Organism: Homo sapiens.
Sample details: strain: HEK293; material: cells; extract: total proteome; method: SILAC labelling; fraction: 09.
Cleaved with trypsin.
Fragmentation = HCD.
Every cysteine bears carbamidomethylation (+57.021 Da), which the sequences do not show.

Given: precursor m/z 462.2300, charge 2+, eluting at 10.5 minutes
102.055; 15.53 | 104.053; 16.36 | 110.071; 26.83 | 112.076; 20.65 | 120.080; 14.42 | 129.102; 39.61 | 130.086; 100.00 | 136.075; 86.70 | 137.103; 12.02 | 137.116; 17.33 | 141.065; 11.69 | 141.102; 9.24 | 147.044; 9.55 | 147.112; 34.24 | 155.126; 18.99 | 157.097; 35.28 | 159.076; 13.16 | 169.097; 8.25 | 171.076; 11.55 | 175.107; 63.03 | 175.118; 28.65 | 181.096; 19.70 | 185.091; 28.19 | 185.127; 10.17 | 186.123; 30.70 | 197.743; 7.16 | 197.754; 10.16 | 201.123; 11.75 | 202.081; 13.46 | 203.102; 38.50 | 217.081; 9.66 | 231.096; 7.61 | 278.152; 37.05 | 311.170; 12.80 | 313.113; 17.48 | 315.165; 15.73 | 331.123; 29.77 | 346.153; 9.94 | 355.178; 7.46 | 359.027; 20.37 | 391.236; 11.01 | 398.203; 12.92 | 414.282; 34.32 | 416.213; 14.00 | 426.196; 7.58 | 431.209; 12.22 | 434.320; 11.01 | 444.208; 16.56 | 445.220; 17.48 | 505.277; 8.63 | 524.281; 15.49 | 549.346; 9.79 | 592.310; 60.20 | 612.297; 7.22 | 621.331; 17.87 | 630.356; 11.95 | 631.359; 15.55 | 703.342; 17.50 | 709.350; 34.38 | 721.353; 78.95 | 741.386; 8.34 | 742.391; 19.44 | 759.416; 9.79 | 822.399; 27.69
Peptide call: TTESNIMK, probability 0.90
Molecular formula: C37H66N10O15S; Species: Homo sapiens; Precursor neutral mass: 922.445 Da
What each peak is: 102.055 (imm E), 104.053 (imm M), 129.102 (y1-H2O), 130.086 (y1-NH3), 147.112 (y1), 175.107 (a2), 185.091 (b2-H2O), 203.102 (b2), 278.152 (y2), 313.113 (internal ESN-H2O), 315.165 (internal SNI), 331.123 (internal ESN), 391.236 (y3), 444.208 (internal ESNI), 505.277 (y4), 592.310 (y5), 703.342 (y6-H2O), 721.353 (y6), 822.399 (y7)